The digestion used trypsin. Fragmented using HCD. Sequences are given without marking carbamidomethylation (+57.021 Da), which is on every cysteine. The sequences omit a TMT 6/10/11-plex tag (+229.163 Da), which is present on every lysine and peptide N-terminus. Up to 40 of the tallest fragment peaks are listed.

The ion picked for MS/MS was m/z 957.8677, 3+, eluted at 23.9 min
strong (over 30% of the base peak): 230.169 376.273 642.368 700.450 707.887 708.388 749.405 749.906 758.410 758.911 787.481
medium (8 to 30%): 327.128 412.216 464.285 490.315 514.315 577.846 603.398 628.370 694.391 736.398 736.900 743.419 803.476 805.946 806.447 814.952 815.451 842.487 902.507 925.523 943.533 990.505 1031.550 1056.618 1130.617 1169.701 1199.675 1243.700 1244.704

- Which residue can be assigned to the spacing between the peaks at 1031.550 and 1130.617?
  Between the peaks lies a gap of 99.067, matching valine (V), for which the residue mass is 99.068.

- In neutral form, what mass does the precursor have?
  Neutral mass: 2870.581 Da; formula: (m/z − 1.00728) × 3.

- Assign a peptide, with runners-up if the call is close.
  NKPEINEMTIIVEDSPLNK, 0.99

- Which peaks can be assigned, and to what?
    642.368 b7++
  758.911 b9++ 13C
  230.169 cleaved tag
  749.906 b9-H2O++ 13C
  758.410 b9++
  749.405 b9-H2O++
  708.388 b8++ 13C
  707.887 b8++
  700.450 y4+
  376.273 y1+
  787.481 y5+
  490.315 y2+
  577.846 b6++
  464.285 b4++
  1031.550 y7+
  1130.617 y8+
  902.507 y6+
  815.451 b10++ 13C
  806.447 b10-H2O++ 13C
  814.952 b10++
  412.216 int. SPLN
  1244.704 y9+ 13C
  805.946 b10-H2O++
  603.398 y3+
  1243.700 y9+

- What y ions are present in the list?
  y1, y2, y3, y4, y5, y6, y7, y8 and y9.